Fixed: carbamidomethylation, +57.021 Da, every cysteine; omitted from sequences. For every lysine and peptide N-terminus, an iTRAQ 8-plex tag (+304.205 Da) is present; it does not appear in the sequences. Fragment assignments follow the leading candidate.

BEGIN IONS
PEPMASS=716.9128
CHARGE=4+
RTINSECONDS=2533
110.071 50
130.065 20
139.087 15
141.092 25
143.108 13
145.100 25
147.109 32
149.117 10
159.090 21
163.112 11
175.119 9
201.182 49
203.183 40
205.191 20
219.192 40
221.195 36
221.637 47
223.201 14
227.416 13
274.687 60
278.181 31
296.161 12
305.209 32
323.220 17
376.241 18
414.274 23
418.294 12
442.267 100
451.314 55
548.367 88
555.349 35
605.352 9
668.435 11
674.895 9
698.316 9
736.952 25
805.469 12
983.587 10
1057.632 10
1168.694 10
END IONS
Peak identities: 110.071 imm(H); 159.090 imm(W); 221.637 b1^2; 274.687 y2^2; 278.181 b2^2; 296.161 int. PPT; 305.209 tag ion; 376.241 b4-H2O^2; 414.274 a1; 442.267 b1; 451.314 y1; 548.367 y2; 555.349 b2; 605.352 int. DGK; 668.435 b3; 736.952 b8^2; 983.587 b6
Sequence: HIITVDGKPPTWSEFPK
Conf.: probable, 90%
Alternative assignments: none
Theoretical neutral mass: 2863.6364 Da; Bonds covered: 7 of 16; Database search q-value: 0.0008; Protein: long-chain-fatty-acid--CoA ligase (ACSL3, A0A452FJM9); Observed mass: 2863.622 Da; Order not shown by the fragments: T4-D6, G7-K8, P9-F15

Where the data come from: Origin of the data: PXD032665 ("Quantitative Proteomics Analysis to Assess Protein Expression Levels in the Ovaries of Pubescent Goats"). Sample species: Capra hircus. Recorded for this sample: strain: Anhui white goat; material: ovary; itraq mix: prepubertal and pubertal ovaries. The proteins were cleaved with trypsin. Data were collected on Q Exactive HF.